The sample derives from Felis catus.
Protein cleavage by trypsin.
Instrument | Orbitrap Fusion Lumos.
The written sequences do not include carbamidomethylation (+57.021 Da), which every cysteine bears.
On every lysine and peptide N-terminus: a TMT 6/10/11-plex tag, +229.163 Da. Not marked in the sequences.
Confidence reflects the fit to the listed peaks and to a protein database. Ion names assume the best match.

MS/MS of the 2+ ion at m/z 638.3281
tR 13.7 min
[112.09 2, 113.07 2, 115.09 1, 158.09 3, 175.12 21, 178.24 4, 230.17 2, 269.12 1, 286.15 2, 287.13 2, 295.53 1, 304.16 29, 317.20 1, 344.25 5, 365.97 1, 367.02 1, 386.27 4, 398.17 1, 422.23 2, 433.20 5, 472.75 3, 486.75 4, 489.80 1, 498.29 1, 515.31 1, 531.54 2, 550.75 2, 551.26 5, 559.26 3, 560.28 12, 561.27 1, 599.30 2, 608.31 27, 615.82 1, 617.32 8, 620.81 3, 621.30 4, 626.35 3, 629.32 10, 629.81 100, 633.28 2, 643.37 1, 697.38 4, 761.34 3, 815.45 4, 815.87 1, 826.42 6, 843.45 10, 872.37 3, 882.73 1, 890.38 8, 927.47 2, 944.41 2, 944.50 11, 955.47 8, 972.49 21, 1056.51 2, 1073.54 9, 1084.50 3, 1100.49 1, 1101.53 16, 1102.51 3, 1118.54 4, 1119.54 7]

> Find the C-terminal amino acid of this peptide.
R (arginine).

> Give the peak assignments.
Imm-R-NH3: 112.09
y1-NH3: 158.09
y1: 175.12
intact tag: 230.17
y2-H2O: 286.15
y2-NH3: 287.13
y2: 304.16
b1: 386.27
b5^2: 422.23
y3: 433.20
b6^2: 486.75
b2-NH3: 498.29
b2: 515.31
b3-NH3: 626.35
precursor-H2O^2: 629.32
precursor-NH3^2: 629.81
y5: 633.28
b3: 643.37
b4-NH3: 697.38
y6: 761.34
a5: 815.45
b5-NH3: 826.42
b5: 843.45
y7-H2O: 872.37
y7: 890.38
a6: 944.50
b6-NH3: 955.47
b6: 972.49
a7: 1073.54
b7-NH3: 1084.50
b7: 1101.53

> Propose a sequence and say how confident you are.
REQAEEER
Est. probability: 99%

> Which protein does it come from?
ATPase inhibitor, mitochondrial (A0ABI7ZT71), residues 79 to 86; it is shared, with other genes numbering 2.